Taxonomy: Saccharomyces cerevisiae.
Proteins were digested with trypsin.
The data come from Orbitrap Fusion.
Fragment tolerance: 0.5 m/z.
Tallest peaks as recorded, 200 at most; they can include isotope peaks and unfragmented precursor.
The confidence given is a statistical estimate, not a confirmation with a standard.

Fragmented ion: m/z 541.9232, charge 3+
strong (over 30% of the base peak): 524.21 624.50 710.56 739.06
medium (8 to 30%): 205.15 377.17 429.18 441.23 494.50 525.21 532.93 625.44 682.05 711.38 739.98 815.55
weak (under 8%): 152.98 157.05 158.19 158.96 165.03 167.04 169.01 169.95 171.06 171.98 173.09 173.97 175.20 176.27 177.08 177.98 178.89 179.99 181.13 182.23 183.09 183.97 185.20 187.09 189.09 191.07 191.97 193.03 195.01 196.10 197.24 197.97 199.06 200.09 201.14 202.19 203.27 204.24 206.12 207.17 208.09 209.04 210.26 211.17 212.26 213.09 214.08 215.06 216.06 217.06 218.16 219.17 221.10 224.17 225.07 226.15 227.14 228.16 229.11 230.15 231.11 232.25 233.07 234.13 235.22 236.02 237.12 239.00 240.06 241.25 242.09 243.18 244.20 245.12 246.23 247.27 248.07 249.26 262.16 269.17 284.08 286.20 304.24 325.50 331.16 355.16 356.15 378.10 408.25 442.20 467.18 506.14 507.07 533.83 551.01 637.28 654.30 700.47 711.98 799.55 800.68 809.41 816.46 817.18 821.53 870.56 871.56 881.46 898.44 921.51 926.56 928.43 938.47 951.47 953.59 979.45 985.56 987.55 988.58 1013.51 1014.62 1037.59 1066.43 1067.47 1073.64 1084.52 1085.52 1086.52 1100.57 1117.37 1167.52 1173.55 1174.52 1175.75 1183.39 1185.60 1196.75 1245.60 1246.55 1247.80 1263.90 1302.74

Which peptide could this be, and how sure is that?
FGGDFLD(cam)FQVHER
Assignment confidence: very likely
Other candidates: n/a

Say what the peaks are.
* 175.20 = y1+
* 177.08 = a2+
* 205.15 = b2+
* 221.10 = y3++
* 244.20 = b3-H2O+
* 262.16 = b3+
* 286.20 = y2-H2O+
* 304.24 = y2+
* 377.17 = b4+
* 378.10 = b4+ iso1
* 408.25 = y6++
* 441.23 = y3+
* 494.50 = y7++
* 506.14 = b5-H2O+
* 524.21 = b5+
* 551.01 = y8++
* 624.50 = y9++
* 637.28 = b6+
* 682.05 = y10++
* 710.56 = y11++
* 739.06 = y12++
* 809.41 = b7+
* 815.55 = y6+
* 816.46 = y6+ iso1

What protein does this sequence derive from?
Actin-related protein 7 (ARP7, Q12406), residues 184 to 196.

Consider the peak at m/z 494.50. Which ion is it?
The peak at m/z 494.50 belongs to y7++, i.e. the last 7 residues (DFQVHER), charge 2+.

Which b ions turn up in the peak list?
b2, b3, b4, b5, b6 and b7.